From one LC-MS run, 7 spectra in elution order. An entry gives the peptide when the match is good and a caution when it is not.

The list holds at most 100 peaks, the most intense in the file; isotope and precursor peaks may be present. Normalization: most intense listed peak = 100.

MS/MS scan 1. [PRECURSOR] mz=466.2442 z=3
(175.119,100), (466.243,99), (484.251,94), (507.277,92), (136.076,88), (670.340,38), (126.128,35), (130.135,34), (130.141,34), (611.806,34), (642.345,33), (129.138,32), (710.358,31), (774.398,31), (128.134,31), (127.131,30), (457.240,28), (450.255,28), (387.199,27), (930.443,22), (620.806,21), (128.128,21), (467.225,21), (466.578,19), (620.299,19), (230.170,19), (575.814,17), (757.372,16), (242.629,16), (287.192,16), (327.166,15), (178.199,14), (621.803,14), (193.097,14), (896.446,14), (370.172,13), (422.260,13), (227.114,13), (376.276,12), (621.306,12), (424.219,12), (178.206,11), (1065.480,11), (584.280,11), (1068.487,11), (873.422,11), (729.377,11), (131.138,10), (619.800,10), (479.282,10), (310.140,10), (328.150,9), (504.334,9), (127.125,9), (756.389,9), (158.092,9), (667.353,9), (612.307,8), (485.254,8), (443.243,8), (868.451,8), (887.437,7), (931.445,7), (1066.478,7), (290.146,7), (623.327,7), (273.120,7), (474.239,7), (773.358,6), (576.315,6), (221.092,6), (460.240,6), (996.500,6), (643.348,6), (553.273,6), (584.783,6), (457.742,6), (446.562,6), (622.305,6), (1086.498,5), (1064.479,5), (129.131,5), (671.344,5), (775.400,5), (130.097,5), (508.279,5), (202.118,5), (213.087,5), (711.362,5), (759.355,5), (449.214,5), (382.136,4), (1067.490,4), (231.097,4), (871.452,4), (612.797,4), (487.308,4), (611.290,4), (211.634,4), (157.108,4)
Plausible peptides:
* [TMT6plex]-GYGYSRPPDR - 99%
Fragment assignments:
| m/z | ion |
|---|---|
| 175.119 | y1 |
| 290.146 | y2 |
| 387.199 | y3 |
| 484.251 | y4 |
| 242.629 | y4^2+ |
| 474.239 | y8^2+ |
| 287.192 | b1 |
| 450.255 | b2 |
| 507.277 | b3 |
| 670.340 | b4 |
| 757.372 | b5 |
| 457.240 | b6^2+ |
| 611.806 | b9^2+ |
| 157.108 | y1-18 |
| 158.092 | y1-17 |
| 273.120 | y2-17 |
| 370.172 | y3-17 |
| 623.327 | y5-17 |
| 710.358 | y6-17 |
| 873.422 | y7-17 |
| 930.443 | y8-17 |
| 896.446 | b6-17 |
| 422.260 | a2 |
| 479.282 | a3 |
| 642.345 | a4 |
| 729.377 | a5 |
| 460.240 | precursor-18^3+ |
| 466.243 | precursor^3+ |
| 193.097 | internal-YG-28 |
| 213.087 | internal-PD |
| 221.092 | internal-YG |
| 310.140 | internal-PPD |
| 136.076 | Imm-Y |
| 230.170 | tag ion |
| 126.128 | tag reporter |
| 127.125 | tag reporter |
| 127.131 | tag reporter |
| 128.128 | tag reporter |
| 128.134 | tag reporter |
| 129.131 | tag reporter |
| 129.138 | tag reporter |
| 130.135 | tag reporter |
| 130.141 | tag reporter |
| 131.138 | tag reporter |
| 457.742 | b6^2+ 13C |
| 466.578 | precursor^3+ 13C |
| 485.254 | y4 13C |
| 508.279 | b3 13C |
| 612.307 | b9^2+ 13C |
| 643.348 | a4 13C |
| 671.344 | b4 13C |
| 711.362 | y6-17 13C |
| 931.445 | y8-17 13C |

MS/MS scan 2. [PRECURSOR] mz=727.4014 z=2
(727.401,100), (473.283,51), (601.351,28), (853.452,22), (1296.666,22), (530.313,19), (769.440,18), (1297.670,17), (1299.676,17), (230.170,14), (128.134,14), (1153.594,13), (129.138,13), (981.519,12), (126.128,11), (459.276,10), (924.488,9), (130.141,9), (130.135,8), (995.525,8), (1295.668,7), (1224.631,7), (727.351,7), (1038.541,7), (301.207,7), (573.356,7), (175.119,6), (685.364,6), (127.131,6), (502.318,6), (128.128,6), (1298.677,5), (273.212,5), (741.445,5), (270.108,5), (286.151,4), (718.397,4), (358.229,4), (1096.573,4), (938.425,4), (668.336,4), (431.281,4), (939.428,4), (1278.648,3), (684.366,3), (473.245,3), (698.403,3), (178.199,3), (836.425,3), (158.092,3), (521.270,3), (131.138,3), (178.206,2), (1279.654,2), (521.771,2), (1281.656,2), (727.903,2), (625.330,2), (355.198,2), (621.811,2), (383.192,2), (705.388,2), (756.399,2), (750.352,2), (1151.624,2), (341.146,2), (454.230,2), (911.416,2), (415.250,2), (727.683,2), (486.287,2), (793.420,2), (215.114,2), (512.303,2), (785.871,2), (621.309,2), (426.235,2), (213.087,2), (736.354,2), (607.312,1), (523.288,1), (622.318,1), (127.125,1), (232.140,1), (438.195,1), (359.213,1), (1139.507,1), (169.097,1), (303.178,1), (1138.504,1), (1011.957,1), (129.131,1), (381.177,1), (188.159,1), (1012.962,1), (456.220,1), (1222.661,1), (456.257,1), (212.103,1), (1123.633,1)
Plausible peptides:
* [TMT6plex]-AGTAAPAPDGLAGR - 99%
Fragment assignments:
| m/z | ion |
|---|---|
| 175.119 | y1 |
| 232.140 | y2 |
| 303.178 | y3 |
| 473.283 | y5 |
| 685.364 | y7 |
| 756.399 | y8 |
| 853.452 | y9 |
| 924.488 | y10 |
| 995.525 | y11 |
| 1096.573 | y12 |
| 1153.594 | y13 |
| 301.207 | b1 |
| 358.229 | b2 |
| 459.276 | b3 |
| 530.313 | b4 |
| 601.351 | b5 |
| 698.403 | b6 |
| 769.440 | b7 |
| 981.519 | b9 |
| 1038.541 | b10 |
| 1151.624 | b11 |
| 1222.661 | b12 |
| 158.092 | y1-17 |
| 215.114 | y2-17 |
| 286.151 | y3-17 |
| 456.257 | y5-17 |
| 668.336 | y7-17 |
| 836.425 | y9-17 |
| 454.230 | y10-17^2+ |
| 512.303 | b4-18 |
| 273.212 | a1 |
| 431.281 | a3 |
| 502.318 | a4 |
| 573.356 | a5 |
| 741.445 | a7 |
| 1123.633 | a11 |
| 718.397 | precursor-18^2+ |
| 727.401 | precursor^2+ |
| 169.097 | internal-AP |
| 213.087 | internal-PD |
| 270.108 | internal-PDG |
| 341.146 | internal-APDG |
| 381.177 | internal-PAPD |
| 383.192 | internal-PDGL |
| 438.195 | internal-PAPDG |
| 230.170 | tag ion |
| 126.128 | tag reporter |
| 127.125 | tag reporter |
| 127.131 | tag reporter |
| 128.128 | tag reporter |
| 128.134 | tag reporter |
| 129.131 | tag reporter |
| 129.138 | tag reporter |
| 130.135 | tag reporter |
| 130.141 | tag reporter |
| 131.138 | tag reporter |
| 727.903 | precursor^2+ 13C |

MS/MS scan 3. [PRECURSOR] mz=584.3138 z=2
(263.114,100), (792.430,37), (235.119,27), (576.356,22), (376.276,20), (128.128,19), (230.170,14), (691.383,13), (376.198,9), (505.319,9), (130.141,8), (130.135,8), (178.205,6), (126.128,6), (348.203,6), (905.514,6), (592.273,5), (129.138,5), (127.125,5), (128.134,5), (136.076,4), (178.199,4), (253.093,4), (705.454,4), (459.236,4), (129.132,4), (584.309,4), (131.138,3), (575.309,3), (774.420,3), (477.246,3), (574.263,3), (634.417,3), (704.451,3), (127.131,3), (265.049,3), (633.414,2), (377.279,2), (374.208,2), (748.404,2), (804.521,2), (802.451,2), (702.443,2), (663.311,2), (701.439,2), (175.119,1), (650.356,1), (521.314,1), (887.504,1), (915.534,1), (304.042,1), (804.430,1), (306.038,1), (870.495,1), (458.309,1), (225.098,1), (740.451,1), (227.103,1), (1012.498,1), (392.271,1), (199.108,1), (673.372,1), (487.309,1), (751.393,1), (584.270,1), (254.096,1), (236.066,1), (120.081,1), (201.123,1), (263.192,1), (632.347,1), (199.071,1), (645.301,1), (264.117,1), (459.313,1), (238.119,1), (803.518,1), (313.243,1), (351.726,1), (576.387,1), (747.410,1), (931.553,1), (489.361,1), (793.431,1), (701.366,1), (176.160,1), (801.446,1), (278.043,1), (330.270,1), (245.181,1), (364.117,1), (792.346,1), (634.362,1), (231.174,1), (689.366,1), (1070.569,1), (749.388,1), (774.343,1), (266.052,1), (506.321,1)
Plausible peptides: not identified

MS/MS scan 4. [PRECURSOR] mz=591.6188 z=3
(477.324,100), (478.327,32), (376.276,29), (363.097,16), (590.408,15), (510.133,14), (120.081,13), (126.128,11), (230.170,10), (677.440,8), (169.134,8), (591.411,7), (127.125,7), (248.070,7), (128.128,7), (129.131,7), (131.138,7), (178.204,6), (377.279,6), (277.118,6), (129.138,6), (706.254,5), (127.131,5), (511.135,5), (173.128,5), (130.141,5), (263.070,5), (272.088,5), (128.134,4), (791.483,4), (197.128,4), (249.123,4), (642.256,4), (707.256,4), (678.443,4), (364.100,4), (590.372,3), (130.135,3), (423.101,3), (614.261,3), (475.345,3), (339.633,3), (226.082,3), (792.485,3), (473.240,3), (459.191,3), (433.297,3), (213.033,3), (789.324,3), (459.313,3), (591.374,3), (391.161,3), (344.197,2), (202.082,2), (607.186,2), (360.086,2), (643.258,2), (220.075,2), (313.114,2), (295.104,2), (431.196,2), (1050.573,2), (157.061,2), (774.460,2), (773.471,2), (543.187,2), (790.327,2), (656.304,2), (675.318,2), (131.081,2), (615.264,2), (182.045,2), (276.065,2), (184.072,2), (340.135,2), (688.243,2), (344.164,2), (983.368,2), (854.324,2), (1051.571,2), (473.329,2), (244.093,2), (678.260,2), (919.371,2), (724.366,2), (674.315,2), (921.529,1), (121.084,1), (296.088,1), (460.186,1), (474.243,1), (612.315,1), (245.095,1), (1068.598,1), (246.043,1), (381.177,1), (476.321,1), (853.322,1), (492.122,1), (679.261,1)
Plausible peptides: no confident match

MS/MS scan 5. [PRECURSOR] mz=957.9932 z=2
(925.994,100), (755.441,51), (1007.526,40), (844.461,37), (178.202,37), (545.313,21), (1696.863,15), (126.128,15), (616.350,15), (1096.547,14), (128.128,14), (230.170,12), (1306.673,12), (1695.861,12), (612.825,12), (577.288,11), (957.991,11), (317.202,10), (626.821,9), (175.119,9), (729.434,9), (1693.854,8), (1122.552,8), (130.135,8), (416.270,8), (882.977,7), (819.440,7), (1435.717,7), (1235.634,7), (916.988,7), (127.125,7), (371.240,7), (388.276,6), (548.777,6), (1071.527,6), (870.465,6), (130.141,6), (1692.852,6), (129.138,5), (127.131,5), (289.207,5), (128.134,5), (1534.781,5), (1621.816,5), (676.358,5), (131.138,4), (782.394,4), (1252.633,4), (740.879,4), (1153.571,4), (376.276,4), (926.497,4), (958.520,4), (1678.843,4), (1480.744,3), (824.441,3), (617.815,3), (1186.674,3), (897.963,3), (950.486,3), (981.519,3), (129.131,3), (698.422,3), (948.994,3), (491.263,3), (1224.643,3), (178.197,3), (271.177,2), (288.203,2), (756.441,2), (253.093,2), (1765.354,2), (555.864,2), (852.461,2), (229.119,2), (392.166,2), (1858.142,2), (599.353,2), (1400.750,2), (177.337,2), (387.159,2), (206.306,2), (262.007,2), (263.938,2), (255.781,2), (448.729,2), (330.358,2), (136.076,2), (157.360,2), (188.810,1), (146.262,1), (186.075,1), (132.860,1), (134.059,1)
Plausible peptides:
* [TMT6plex]-SVEALDHDGVVEM[Oxidation]IR - 99%
Fragment assignments:
| m/z | ion |
|---|---|
| 175.119 | y1 |
| 288.203 | y2 |
| 819.440 | y7 |
| 1071.527 | y9 |
| 317.202 | b1 |
| 416.270 | b2 |
| 545.313 | b3 |
| 616.350 | b4 |
| 729.434 | b5 |
| 844.461 | b6 |
| 981.519 | b7 |
| 491.263 | b7^2+ |
| 1096.547 | b8 |
| 548.777 | b8^2+ |
| 1153.571 | b9 |
| 577.288 | b9^2+ |
| 1252.633 | b10 |
| 626.821 | b10^2+ |
| 676.358 | b11^2+ |
| 1480.744 | b12 |
| 740.879 | b12^2+ |
| 271.177 | y2-17 |
| 371.240 | y3-64 |
| 599.353 | y5-64 |
| 698.422 | y6-64 |
| 755.441 | y7-64 |
| 870.465 | y8-64 |
| 1007.526 | y9-64 |
| 1122.552 | y10-64 |
| 1235.634 | y11-64 |
| 1306.673 | y12-64 |
| 1435.717 | y13-64 |
| 1534.781 | y14-64 |
| 617.815 | b10-18^2+ |
| 289.207 | a1 |
| 388.276 | a2 |
| 1224.643 | a10 |
| 925.994 | precursor-64^2+ |
| 948.994 | precursor-18^2+ |
| 957.991 | precursor^2+ |
| 230.170 | tag ion |
| 126.128 | tag reporter |
| 127.125 | tag reporter |
| 127.131 | tag reporter |
| 128.128 | tag reporter |
| 128.134 | tag reporter |
| 129.131 | tag reporter |
| 129.138 | tag reporter |
| 130.135 | tag reporter |
| 130.141 | tag reporter |
| 131.138 | tag reporter |
| 756.441 | y7-64 13C |
| 926.497 | precursor-64^2+ 13C |

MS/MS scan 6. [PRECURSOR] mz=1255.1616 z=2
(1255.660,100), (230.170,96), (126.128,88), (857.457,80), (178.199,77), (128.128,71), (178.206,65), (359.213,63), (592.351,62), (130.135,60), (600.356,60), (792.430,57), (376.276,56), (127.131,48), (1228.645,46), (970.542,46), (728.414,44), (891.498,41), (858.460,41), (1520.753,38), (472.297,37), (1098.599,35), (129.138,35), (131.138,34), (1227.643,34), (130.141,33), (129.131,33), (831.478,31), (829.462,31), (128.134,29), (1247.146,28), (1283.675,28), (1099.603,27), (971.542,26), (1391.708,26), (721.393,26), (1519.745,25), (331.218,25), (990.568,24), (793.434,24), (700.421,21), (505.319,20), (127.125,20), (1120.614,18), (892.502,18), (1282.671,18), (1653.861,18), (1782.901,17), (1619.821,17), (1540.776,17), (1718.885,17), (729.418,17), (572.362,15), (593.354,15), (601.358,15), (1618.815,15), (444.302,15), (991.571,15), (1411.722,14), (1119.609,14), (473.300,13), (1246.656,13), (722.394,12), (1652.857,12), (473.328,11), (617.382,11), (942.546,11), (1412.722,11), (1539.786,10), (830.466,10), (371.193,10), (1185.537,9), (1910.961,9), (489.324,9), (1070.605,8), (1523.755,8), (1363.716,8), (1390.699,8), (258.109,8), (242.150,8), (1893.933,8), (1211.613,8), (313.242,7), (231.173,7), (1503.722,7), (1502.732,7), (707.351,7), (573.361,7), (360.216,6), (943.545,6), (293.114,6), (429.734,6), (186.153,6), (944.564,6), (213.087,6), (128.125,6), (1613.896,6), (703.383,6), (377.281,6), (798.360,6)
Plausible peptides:
* [TMT6plex]-ELQQELQEYEVVAESEK[TMT6plex] - 99%
Fragment assignments:
| m/z | ion |
|---|---|
| 376.276 | y1 |
| 505.319 | y2 |
| 592.351 | y3 |
| 721.393 | y4 |
| 792.430 | y5 |
| 891.498 | y6 |
| 990.568 | y7 |
| 1119.609 | y8 |
| 1282.671 | y9 |
| 1411.722 | y10 |
| 1539.786 | y11 |
| 1652.857 | y12 |
| 359.213 | b1 |
| 472.297 | b2 |
| 600.356 | b3 |
| 728.414 | b4 |
| 857.457 | b5 |
| 970.542 | b6 |
| 1098.599 | b7 |
| 1227.643 | b8 |
| 1390.699 | b9 |
| 1519.745 | b10 |
| 1618.815 | b11 |
| 703.383 | y4-18 |
| 1502.732 | b10-17 |
| 331.218 | a1 |
| 444.302 | a2 |
| 572.362 | a3 |
| 700.421 | a4 |
| 829.462 | a5 |
| 942.546 | a6 |
| 1070.605 | a7 |
| 242.150 | internal-LQ |
| 258.109 | internal-QE |
| 293.114 | internal-EY |
| 371.193 | internal-QEL |
| 230.170 | tag ion |
| 126.128 | tag reporter |
| 127.125 | tag reporter |
| 127.131 | tag reporter |
| 128.125 | tag reporter |
| 128.128 | tag reporter |
| 128.134 | tag reporter |
| 129.131 | tag reporter |
| 129.138 | tag reporter |
| 130.135 | tag reporter |
| 130.141 | tag reporter |
| 131.138 | tag reporter |
| 231.173 | tag ion 13C |
| 360.216 | b1 13C |
| 377.281 | y1 13C |
| 473.300 | b2 13C |
| 573.361 | a3 13C |
| 593.354 | y3 13C |
| 601.358 | b3 13C |
| 722.394 | y4 13C |
| 729.418 | b4 13C |
| 793.434 | y5 13C |
| 830.466 | a5 13C |
| 858.460 | b5 13C |
| 892.502 | y6 13C |
| 943.545 | a6 13C |
| 971.542 | b6 13C |
| 991.571 | y7 13C |
| 1099.603 | b7 13C |
| 1120.614 | y8 13C |
| 1228.645 | b8 13C |
| 1283.675 | y9 13C |
| 1412.722 | y10 13C |
| 1520.753 | b10 13C |
| 1619.821 | b11 13C |
| 1653.861 | y12 13C |

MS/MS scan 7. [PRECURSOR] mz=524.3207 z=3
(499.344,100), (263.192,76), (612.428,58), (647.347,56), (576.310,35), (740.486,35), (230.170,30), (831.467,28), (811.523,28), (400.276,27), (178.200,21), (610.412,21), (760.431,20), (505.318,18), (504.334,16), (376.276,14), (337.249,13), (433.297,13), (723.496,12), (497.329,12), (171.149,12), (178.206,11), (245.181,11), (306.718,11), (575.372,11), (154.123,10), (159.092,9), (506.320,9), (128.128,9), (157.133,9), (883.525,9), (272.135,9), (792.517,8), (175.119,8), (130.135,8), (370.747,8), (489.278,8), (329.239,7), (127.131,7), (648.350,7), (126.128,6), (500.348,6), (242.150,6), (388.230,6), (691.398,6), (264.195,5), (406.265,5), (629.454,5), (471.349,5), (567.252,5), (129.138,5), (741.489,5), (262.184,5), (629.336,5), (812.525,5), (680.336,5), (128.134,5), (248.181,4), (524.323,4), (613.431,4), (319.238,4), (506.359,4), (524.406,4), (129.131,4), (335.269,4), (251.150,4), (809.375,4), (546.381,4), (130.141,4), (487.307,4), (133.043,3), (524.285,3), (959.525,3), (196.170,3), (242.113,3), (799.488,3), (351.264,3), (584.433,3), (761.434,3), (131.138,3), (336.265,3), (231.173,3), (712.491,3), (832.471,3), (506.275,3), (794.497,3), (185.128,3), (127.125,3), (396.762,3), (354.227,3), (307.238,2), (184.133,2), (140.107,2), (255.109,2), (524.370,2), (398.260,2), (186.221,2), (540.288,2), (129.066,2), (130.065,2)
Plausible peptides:
* [TMT6plex]-VAVLQALASTVNR - 99%
Fragment assignments:
| m/z | ion |
|---|---|
| 175.119 | y1 |
| 388.230 | y3 |
| 489.278 | y4 |
| 576.310 | y5 |
| 647.347 | y6 |
| 760.431 | y7 |
| 831.467 | y8 |
| 959.525 | y9 |
| 329.239 | b1 |
| 400.276 | b2 |
| 499.344 | b3 |
| 612.428 | b4 |
| 740.486 | b5 |
| 811.523 | b6 |
| 272.135 | y2-17 |
| 629.336 | y6-18 |
| 794.497 | b6-17 |
| 471.349 | a3 |
| 584.433 | a4 |
| 712.491 | a5 |
| 524.323 | precursor^3+ |
| 157.133 | internal-AL-28 |
| 185.128 | internal-AL |
| 242.150 | internal-LQ |
| 230.170 | tag ion |
| 126.128 | tag reporter |
| 127.125 | tag reporter |
| 127.131 | tag reporter |
| 128.128 | tag reporter |
| 128.134 | tag reporter |
| 129.131 | tag reporter |
| 129.138 | tag reporter |
| 130.135 | tag reporter |
| 130.141 | tag reporter |
| 131.138 | tag reporter |
| 231.173 | tag ion 13C |
| 500.348 | b3 13C |
| 613.431 | b4 13C |
| 648.350 | y6 13C |
| 741.489 | b5 13C |
| 761.434 | y7 13C |
| 812.525 | b6 13C |
| 832.471 | y8 13C |

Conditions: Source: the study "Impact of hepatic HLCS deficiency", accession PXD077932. In terms of species, the sample is from Mus musculus. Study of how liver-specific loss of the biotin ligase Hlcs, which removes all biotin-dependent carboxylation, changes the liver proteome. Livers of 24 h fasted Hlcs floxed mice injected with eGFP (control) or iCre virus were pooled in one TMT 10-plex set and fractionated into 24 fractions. The sample was digested using trypsin. Instrument = Orbitrap Fusion Lumos; fragmentation = HCD.